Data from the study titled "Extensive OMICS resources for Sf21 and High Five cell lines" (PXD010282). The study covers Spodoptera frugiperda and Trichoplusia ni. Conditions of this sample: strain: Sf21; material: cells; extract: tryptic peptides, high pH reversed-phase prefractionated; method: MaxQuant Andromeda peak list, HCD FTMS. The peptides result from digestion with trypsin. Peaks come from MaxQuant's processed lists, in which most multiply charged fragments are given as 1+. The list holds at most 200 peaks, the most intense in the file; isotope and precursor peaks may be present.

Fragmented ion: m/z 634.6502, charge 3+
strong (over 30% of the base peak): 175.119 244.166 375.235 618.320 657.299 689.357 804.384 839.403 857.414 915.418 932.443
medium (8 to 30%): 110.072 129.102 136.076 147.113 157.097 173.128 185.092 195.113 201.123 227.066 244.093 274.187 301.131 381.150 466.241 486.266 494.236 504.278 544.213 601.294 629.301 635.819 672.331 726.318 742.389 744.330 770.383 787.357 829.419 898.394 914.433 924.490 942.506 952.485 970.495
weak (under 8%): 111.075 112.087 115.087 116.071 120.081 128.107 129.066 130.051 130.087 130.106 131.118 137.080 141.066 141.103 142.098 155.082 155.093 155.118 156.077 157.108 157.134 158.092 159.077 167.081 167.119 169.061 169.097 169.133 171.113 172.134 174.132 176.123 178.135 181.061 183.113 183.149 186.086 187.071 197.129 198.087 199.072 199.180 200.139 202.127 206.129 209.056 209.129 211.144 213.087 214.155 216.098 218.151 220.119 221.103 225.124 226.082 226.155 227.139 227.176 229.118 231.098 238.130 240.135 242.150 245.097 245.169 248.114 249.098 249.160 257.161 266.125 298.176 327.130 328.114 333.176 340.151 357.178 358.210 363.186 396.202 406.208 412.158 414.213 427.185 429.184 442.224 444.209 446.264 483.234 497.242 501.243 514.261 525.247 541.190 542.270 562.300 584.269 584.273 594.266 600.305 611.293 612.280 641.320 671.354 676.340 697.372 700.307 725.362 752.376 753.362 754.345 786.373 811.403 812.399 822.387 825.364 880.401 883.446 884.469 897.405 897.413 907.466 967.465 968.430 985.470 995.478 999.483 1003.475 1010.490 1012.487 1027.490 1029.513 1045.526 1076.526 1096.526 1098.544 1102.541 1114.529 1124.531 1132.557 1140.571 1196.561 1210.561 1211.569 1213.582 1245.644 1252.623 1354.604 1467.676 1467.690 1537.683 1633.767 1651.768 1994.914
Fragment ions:
804.384 → y7
689.357 → y6
618.320 → y5
839.403 → b7-H2O
657.299 → b5
175.119 → y1
857.414 → b7
915.418 → y8-NH3
375.235 → y3
932.443 → y8
770.383 → b6
629.301 → a5
504.278 → y4
914.433 → y8-H2O
244.093 → int DQ
494.236 → b4
742.389 → a6
110.072 → imm(H)
201.123 → a2
466.241 → a4
136.076 → imm(Y)
274.187 → y2
952.485 → b8-H2O
601.294 → y5-NH3
787.357 → y7-NH3
486.266 → y4-H2O
381.150 → int DQH
829.419 → a7
544.213 → int DQHY
301.131 → int HY
970.495 → b8
942.506 → a8
672.331 → y6-NH3
159.077 → int DA-CO
229.118 → b2
242.150 → int LQ
357.178 → b3
266.125 → int QH
257.161 → y2-NH3
158.092 → y1-NH3
187.071 → int DA
600.305 → y5-H2O
216.098 → int DQ-CO
186.086 → int AN
213.087 → int ET-H2O
1132.557 → y10
340.151 → b3-NH3
514.261 → y9-H2O++
358.210 → y3-NH3
786.373 → y7-H2O
214.155 → int LQ-CO
501.243 → int HYLS
414.213 → int HYL
1045.526 → y9
444.209 → int SLQD
542.270 → int QHYL
1213.582 → b10
245.097 → int DQ M+1
176.123 → y1 M+1
753.362 → b6-NH3
112.087 → imm(R-NH3)
752.376 → b6-H2O
157.108 → y1-H2O
202.127 → a2 M+1
1196.561 → b10-NH3
137.080 → imm(Y) M+1
231.098 → int ET
238.130 → int QH-CO
1245.644 → y11
111.075 → imm(H) M+1
Shortlist: {"LDQHYLSLQDANETVR": "99%"}
PTMs: none; Theoretical neutral mass: 1900.9279 Da; Cleavages seen: 14 of 15; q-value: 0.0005; Order taken from the database: L1-D2